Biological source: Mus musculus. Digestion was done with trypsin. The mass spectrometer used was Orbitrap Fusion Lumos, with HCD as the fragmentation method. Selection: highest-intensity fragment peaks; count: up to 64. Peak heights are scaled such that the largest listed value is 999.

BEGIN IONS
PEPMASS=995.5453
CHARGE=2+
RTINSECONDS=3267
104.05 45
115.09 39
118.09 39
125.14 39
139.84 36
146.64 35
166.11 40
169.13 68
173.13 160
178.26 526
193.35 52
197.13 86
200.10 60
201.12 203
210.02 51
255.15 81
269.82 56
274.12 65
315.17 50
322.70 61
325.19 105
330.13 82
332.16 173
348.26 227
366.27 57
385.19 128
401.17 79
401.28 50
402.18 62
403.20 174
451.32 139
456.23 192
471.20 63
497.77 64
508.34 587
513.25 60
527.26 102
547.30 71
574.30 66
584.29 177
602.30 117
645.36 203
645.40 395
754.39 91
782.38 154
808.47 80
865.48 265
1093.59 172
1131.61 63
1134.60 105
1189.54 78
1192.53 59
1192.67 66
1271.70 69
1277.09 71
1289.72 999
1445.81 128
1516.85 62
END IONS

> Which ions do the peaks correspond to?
{"451.32": "y1 +K[TMTpro]", "508.34": "y2 +G", "645.40": "y3 +H", "808.47": "y4 +Y", "865.48": "y5 +G", "1093.59": "y7 +VE", "1192.67": "y8 +V", "1289.72": "y9 +P", "645.36": "y9(2+)", "1445.81": "y11 +GV", "1516.85": "y12 +A", "201.12": "b2 +SI", "332.16": "b3 +M", "403.20": "b4 +A", "602.30": "b7 +AAG", "1271.70": "y9-H2O", "385.19": "b4-H2O", "456.23": "b5-H2O", "527.26": "b6-H2O", "584.29": "b7-H2O", "173.13": "a2", "574.30": "a7", "169.13": "VP-CO internal", "197.13": "VP internal", "200.10": "AAG internal", "274.12": "MAA internal", "325.19": "AGVP internal", "104.05": "imm. M"}

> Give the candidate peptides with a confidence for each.
SIMAAAGVPVVEGYHGK[TMTpro]
Estimated probability: 99%
Alternative assignments: none

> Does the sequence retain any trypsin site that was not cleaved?
Count: 0.

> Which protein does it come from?
Methylcrotonoyl-CoA carboxylase subunit alpha, mitochondrial (Mccc1, Q99MR8), residues 164 to 180.